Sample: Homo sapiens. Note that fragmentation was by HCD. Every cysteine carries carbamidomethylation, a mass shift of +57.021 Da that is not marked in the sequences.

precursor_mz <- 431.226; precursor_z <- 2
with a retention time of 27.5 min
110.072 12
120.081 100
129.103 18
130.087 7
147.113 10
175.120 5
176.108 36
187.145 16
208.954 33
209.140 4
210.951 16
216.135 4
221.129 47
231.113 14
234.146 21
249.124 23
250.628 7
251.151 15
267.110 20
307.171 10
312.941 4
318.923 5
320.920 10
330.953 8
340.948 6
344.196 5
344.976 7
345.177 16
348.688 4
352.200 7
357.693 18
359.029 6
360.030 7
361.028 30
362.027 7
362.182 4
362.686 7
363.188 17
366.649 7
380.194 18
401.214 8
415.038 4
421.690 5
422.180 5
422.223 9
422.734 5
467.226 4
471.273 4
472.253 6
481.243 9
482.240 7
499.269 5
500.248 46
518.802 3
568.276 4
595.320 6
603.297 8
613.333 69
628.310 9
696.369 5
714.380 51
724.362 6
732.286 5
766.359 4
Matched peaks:
- 147.113: y1 +K
- 234.146: y2 +S
- 363.188: y3 +E
- 500.248: y4 +H
- 250.628: y4(2+)
- 613.333: y5 +L
- 307.171: y5(2+)
- 714.380: y6 +T
- 357.693: y6(2+)
- 249.124: b2 +FT
- 499.269: b4 +LH
- 628.310: b5 +E
- 129.103: y1-H2O
- 130.087: y1-NH3
- 216.135: y2-H2O
- 345.177: y3-H2O
- 482.240: y4-H2O
- 595.320: y5-H2O
- 696.369: y6-H2O
- 348.688: y6-H2O(2+)
- 231.113: b2-H2O
- 344.196: b3-H2O
- 221.129: a2
- 471.273: a4
- 422.223: precursor-H2O(2+)
- 251.151: int(LH)
- 267.110: int(HE)
- 352.200: int(TLH)
- 362.182: int(LHE-H2O)
- 380.194: int(LHE)
- 467.226: int(LHES)
- 481.243: int(TLHE)
- 110.072: Imm-H
- 120.081: Imm-F
First choice: FTLHESK, firm
Modified residues: none
Molecular formula: C39H60N10O12
Calculated monoisotopic mass: 860.4392 Da
Bond coverage: 6 of 6
Protein match: Dual specificity mitogen-activated protein kinase kinase 6 (MAP2K6, P52564)
Precursor neutral mass: 860.437 Da
Likely also present: PYMAPER, charge 2, m/z 432.21; its peaks: y1 175.120, y3 401.214, y4 472.253, y5 603.297, y6 766.359